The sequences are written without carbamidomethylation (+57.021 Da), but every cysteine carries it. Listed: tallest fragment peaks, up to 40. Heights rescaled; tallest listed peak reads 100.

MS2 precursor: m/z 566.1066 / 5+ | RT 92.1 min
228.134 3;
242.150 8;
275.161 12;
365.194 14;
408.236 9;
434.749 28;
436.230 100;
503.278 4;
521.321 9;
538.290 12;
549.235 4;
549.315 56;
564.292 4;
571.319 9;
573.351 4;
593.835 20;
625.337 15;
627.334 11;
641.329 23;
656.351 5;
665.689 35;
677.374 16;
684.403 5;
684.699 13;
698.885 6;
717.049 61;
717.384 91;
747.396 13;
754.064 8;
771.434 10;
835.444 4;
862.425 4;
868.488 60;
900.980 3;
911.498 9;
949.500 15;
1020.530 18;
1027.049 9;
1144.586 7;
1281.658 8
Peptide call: HGGLALQPGPPGLHPFPFHPSLGPLER selected as M+1
Certainty: highly likely
Modifications: none; Formula: C133H197N37O32; Theoretical neutral mass: 2824.4925 Da; Protein: Atrophin-1 (ATN1, P54259); Position in protein: 974-1000
Ion assignments: 228.134 -> internal GGL | 242.150 -> internal LQ | 275.161 -> b6(2+) | 365.194 -> b4 | 408.236 -> a5 | 434.749 -> y8(2+) | 436.230 -> b5 | 503.278 -> y9(2+) | 521.321 -> a6 | 549.315 -> b6 | 571.319 -> y5 | 625.337 -> y11(2+) | 665.689 -> y18(3+) | 677.374 -> b7 | 684.403 -> y6 | 684.699 -> y19(3+) | 717.049 -> y20(3+) | 717.384 -> y20(3+) iso1 | 747.396 -> y13(2+) | 771.434 -> y7 | 868.488 -> y8 | 900.980 -> y16(2+) | 949.500 -> y17(2+)

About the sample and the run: Material from Homo sapiens was analysed. Proteolysis: trypsin. These are HCD spectra.